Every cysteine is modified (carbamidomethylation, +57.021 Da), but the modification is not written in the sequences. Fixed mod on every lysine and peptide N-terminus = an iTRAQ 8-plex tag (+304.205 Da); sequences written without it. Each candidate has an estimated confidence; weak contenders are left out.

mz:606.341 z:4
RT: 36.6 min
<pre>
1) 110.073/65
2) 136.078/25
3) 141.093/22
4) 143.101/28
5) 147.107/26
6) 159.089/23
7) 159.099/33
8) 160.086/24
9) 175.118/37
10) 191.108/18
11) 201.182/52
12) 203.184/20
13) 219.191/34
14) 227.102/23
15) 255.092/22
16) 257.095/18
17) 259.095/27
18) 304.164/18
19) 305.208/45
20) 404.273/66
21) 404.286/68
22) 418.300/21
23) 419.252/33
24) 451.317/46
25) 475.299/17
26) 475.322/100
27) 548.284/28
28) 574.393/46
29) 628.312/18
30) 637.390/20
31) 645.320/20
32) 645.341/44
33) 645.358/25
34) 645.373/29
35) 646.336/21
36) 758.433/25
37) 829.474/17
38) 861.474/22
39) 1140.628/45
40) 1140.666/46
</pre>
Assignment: VAVQLNDTHPTLAIPELMR
Posterior probability: 99%
Modifications: only the fixed ones
Formula: C100[13C]7H180N29[15N]O31S
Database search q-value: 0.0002
Neutral mass: 2421.335 Da
Fragment ions: 110.073 -> immonium H, 175.118 -> y1, 404.286 -> b1, 419.252 -> y3, 475.322 -> b2, 548.284 -> y4, 574.393 -> b3, 628.312 -> y5-NH3, 645.341 -> y5, 758.433 -> y6, 829.474 -> y7, 1140.628 -> y10

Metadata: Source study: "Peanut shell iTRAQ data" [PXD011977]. Organism of origin: Arachis hypogaea. The sample: run type: fraction series; material: shell; extract: high-pH reversed-phase peptide fraction; itraq channels: mixed treatment conditions. Cleavage enzyme: trypsin. Instrument: TripleTOF 5600.